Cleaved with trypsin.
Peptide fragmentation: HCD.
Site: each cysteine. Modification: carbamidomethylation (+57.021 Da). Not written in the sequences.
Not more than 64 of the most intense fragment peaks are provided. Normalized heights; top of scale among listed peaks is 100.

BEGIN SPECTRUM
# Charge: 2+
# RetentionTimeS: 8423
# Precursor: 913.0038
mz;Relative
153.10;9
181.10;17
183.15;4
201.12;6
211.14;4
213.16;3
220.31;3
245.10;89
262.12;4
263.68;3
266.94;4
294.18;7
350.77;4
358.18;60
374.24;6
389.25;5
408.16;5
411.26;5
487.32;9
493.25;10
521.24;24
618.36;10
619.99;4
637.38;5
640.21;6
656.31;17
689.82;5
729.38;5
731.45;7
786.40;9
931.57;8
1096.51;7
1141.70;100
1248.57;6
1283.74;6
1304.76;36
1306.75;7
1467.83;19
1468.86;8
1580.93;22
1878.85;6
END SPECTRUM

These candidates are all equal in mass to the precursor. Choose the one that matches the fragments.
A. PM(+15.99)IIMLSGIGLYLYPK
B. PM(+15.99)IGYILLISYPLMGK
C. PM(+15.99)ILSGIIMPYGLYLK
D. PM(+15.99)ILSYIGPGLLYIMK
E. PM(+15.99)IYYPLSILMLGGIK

E fits best.

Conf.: 0.99
Identified fragments: 181.10 = b(2)-CH4SO | 201.12 = int. LS | 211.14 = int. PL | 245.10 = b(2) | 294.18 = b(3)-CH4SO | 358.18 = b(3) | 374.24 = y(4) | 411.26 = int. PLSI | 487.32 = y(5) | 493.25 = a(4) | 521.24 = b(4) | 618.36 = y(6) | 731.45 = y(7) | 931.57 = y(9) | 1141.70 = y(11) | 1304.76 = y(12) | 1467.83 = y(13) | 1580.93 = y(14)